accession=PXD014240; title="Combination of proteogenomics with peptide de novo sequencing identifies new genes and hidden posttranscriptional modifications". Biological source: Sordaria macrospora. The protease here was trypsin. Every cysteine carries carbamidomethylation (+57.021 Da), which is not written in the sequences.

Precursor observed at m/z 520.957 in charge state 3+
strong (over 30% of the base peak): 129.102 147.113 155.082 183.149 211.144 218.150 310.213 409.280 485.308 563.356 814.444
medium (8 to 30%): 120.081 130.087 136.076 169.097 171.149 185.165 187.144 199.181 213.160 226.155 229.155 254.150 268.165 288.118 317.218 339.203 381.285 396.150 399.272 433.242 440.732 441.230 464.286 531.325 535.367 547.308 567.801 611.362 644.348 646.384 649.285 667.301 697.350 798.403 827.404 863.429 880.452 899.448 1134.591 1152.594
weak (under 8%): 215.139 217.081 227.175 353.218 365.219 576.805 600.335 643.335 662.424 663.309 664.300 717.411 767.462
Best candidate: PLVVPGVTTN(-nh3)DPAVAK
P(correct): 40%
Neutral mass: 1559.849 Da
Matched peaks: 129.102 -> y1-H2O; 130.087 -> y1-NH3; 147.113 -> y1; 155.082 -> int(PG); 169.097 -> int(PA); 183.149 -> a2; 185.165 -> int(LV-CO); 211.144 -> b2; 213.160 -> int(LV); 218.150 -> y2; 254.150 -> int(VPG); 268.165 -> int(PAV); 310.213 -> b3; 317.218 -> y3; 339.203 -> int(PAVA); 353.218 -> int(VVPG); 381.285 -> a4; 409.280 -> b4; 485.308 -> y5; 563.356 -> b6; 576.805 -> y12(2+); 600.335 -> y6; 662.424 -> b7; 697.350 -> y7; 798.403 -> y8; 899.448 -> y9; 1152.594 -> y12